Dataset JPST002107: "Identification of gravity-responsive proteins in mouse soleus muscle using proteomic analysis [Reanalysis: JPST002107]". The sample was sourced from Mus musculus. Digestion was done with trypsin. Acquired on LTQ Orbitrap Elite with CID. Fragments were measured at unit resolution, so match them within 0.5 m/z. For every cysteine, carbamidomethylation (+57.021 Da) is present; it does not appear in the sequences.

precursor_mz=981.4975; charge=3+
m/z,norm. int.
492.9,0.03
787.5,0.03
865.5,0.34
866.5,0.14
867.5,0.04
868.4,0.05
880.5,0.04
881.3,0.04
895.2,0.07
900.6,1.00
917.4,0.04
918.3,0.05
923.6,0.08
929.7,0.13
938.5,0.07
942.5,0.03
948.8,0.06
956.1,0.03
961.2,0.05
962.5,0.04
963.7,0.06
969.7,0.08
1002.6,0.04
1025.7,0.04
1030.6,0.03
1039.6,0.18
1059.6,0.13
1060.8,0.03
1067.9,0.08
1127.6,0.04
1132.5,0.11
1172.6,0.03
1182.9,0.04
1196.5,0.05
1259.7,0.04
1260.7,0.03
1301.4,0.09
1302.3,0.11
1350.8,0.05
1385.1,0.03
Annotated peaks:
| m/z | ion |
|---|---|
| 865.5 | y8+ |
| 1002.6 | y9+ |
| 1059.6 | y10+ |
| 1172.6 | y11+ |
| 1259.7 | y12+ |
| 787.5 | y16++ |
| 880.5 | y17++ |
| 1132.5 | y21++ |
| 900.6 | y25+++ |
| 929.7 | y26+++ |
| 1039.6 | b20++ |
| 938.5 | b9-NH3+ |
| 1030.6 | b20-H2O++ |
| 923.6 | b27+++ or y26-H2O+++ |
| 866.5 | y8+ isotope |
| 1060.8 | y10+ isotope |
| 1260.7 | y12+ isotope |
Leading candidate: VGSPPLEKFN[Deamidated]IWGGSLSLGHPFGATGCR - 55%; else VGSPPLEKFNIWGGSLSLGHPFGATGCR picked at isotope +1 - 20%; else other - 25%
Measured neutral mass: 2941.471 Da